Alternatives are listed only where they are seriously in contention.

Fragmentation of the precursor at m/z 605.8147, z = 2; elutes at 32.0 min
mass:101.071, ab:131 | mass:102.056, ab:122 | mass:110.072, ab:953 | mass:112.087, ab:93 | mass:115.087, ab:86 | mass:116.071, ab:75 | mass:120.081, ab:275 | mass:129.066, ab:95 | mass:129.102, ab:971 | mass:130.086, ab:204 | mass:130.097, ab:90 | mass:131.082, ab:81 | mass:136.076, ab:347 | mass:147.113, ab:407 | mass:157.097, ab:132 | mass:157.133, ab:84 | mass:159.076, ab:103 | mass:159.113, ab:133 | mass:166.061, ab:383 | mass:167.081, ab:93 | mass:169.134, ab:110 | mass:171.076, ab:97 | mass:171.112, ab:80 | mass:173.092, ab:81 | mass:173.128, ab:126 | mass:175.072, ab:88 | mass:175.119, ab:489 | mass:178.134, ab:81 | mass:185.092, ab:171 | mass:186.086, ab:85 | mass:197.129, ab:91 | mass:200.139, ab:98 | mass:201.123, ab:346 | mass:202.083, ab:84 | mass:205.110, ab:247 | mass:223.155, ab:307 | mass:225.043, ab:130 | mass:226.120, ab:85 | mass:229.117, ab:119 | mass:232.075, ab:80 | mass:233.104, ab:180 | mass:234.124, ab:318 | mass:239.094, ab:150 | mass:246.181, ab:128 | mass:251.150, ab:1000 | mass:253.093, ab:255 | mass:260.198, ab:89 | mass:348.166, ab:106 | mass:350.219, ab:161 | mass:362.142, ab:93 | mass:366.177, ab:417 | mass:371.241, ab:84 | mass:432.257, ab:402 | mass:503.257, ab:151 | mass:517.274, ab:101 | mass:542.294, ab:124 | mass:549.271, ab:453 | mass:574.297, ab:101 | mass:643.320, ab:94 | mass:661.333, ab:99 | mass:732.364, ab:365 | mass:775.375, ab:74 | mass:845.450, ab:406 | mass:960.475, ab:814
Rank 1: LHDLGQDVGTR
Confidence in the match: near certain
Modified residues: none; Precursor mass error: +3.8 ppm; Intensity explained: 58%; Protein: Trafficking protein particle complex subunit 5 (Trs31, Q7K2Q8); Position in protein: 60-70; Neutral mass: 1209.615 Da; Order not shown by the fragments: G5-D7, V8-T10
Ions assigned:
immonium Q: 101.07
immonium H: 110.07
immonium R-17: 112.09
internal-VG-28: 129.10
internal-GT-28: 131.08
internal-VG: 157.10
internal-GT: 159.08
internal-LG: 171.11
y(1): 175.12
internal-GQ: 186.09
internal-DL-28: 201.12
a(2): 223.16
internal-DL: 229.12
b(2): 251.15
internal-HD: 253.09
b(3)-18: 348.17
b(3): 366.18
y(4): 432.26
y(10)^2: 549.27
y(7): 732.36
y(8): 845.45
y(9): 960.48

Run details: This one is from Drosophila melanogaster. Digested with trypsin. Acquired on Q Exactive with HCD.